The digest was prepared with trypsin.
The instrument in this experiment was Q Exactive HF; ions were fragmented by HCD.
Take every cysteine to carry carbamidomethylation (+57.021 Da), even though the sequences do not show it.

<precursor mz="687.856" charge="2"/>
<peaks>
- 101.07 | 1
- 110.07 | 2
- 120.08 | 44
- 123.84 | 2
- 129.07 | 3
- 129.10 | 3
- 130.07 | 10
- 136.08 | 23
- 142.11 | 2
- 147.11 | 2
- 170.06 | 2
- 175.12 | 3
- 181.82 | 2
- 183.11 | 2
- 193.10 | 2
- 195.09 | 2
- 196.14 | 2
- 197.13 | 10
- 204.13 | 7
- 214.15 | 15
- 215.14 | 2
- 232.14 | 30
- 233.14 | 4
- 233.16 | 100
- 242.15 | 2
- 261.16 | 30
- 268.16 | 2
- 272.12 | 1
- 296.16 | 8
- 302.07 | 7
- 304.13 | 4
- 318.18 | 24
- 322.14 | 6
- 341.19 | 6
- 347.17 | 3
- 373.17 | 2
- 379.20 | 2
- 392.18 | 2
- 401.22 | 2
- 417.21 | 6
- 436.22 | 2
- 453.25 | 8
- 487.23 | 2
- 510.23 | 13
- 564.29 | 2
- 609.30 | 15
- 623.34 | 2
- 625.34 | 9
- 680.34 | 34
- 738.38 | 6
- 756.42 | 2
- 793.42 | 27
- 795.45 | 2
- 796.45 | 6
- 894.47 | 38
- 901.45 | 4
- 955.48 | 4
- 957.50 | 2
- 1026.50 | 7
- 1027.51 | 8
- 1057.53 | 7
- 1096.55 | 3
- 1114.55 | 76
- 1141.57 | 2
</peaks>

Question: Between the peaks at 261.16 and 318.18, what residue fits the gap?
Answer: They sit 57.02 apart, and that matches glycine (G) (residue mass 57.02).

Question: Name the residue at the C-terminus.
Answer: Residue: arginine (R).

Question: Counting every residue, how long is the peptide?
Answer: Peptide length = 12 residues.

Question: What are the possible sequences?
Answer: FIGYTIAVYDGR, probability 0.99

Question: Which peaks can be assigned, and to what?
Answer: 120.08: F immonium, 136.08: Y immonium, 175.12: y1, 197.13: int. TI-H2O, 215.14: int. TI, 232.14: y2, 233.16: a2, 261.16: b2, 304.13: int. GYT-H2O, 318.18: b3, 322.14: int. GYT, 347.17: y3, 510.23: y4, 564.29: b5-H2O, 609.30: y5, 680.34: y6, 793.42: y7, 894.47: y8, 1057.53: y9, 1096.55: y10-H2O, 1114.55: y10

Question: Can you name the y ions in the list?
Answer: y1, y2, y3, y4, y5, y6, y7, y8, y9 and y10.

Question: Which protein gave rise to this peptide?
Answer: Small ribosomal subunit protein uS19 (rpsS, A0A3S6QTC0, Liquorilactobacillus nagelii), residues 44 to 55; the same sequence is also encoded elsewhere (other genes: 1).